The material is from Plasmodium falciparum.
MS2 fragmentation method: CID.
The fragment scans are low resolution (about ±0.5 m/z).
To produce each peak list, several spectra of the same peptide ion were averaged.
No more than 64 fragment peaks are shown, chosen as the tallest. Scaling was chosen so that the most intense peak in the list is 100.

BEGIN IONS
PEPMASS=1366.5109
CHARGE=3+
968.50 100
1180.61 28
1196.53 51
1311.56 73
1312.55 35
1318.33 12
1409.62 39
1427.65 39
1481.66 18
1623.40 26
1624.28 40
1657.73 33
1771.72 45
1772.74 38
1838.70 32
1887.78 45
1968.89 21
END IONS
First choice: KYVTIDNDDDNDADEDEDEDDDDDDDLDEDEFSVK
Match probability: 0.60
Alternative assignments: none of these (0.40)
What each peak is: 968.50: y8, 1311.56: y11, 1196.53: y10, 1771.72: y15, 1772.74: y15 13C, 1312.55: y11 13C, 1838.70: b16, 1623.40: b28 2+